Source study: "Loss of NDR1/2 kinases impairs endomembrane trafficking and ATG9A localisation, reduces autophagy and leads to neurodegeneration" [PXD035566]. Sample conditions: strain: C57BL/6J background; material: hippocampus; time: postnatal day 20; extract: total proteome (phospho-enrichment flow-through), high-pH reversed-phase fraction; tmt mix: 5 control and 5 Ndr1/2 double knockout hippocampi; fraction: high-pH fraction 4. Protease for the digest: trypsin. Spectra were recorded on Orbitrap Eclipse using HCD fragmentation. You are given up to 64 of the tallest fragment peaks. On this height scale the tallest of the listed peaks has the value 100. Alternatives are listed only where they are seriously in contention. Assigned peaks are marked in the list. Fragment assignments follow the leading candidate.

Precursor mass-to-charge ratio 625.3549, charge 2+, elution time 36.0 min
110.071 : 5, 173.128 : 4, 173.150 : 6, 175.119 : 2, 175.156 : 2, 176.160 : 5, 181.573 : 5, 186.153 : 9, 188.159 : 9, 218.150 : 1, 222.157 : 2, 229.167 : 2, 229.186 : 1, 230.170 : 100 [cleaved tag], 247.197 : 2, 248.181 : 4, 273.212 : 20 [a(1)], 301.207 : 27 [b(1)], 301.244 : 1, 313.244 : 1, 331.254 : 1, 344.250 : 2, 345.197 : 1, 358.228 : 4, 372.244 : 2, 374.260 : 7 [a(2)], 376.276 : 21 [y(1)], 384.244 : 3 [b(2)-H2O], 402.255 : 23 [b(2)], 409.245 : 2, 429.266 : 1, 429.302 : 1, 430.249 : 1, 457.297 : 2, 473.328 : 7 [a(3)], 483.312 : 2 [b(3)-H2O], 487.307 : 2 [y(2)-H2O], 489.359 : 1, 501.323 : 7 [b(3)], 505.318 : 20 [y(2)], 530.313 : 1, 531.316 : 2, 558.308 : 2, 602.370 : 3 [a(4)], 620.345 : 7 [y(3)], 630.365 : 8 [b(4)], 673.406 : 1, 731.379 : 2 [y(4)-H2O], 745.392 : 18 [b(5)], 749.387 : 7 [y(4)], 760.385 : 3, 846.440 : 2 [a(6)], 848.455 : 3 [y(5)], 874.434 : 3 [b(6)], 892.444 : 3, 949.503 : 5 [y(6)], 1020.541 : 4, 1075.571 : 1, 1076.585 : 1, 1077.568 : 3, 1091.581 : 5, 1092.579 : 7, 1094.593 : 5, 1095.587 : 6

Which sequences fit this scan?
(+229.16)-ATVEDEK(+229.16)
Reliability: near certain, 99%